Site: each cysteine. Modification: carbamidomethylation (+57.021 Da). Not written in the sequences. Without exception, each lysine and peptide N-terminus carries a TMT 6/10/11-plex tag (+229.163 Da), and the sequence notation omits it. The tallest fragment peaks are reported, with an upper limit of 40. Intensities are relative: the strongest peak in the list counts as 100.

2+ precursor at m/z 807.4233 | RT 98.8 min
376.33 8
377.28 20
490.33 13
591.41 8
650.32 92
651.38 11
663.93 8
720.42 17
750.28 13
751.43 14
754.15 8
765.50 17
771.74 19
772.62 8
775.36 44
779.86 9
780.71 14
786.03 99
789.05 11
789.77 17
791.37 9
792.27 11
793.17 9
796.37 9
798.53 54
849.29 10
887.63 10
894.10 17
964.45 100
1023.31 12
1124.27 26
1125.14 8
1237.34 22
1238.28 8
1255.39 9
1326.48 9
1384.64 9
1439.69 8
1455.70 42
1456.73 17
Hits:
- FITEEDYQALR	99%
Mods: only the fixed ones
Molecular formula: C70[13C]4H113N16[15N]O23
Calculated monoisotopic mass: 1612.8300 Da
Precursor error: +1.3 ppm
Cleavages seen: 9 of 10
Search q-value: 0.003
Source protein: Clathrin heavy chain 1 (CLTC, Q00610)
Neutral mass: 1612.832 Da
Termini: one end was not made by the enzyme
Stretches of unproven order: Y7-Q8
Annotation: 377.28 b1, 490.33 b2, 591.41 b3, 650.32 y5, 651.38 y5 M+1, 720.42 b4, 765.50 y6, 798.53 precursor-H2O^2, 849.29 b5, 964.45 b6, 1023.31 y8, 1124.27 y9, 1125.14 y9 M+1, 1237.34 y10 or b8-H2O, 1255.39 b8, 1326.48 b9, 1439.69 b10

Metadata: The sample analysed here came from Homo sapiens. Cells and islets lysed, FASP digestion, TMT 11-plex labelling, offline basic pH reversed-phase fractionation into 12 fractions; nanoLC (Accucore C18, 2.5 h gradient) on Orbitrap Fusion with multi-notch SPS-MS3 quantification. Sample conditions: run type: fraction series; material: hiPSC-derived pancreatic endocrine cells and adult pancreatic islets (mixed in TMT pool); extract: basic pH reversed-phase peptide fraction. Enzyme: trypsin. Precursors were fragmented using CID; instrument: Orbitrap Fusion. Expect fragment mass errors of up to 0.5 m/z.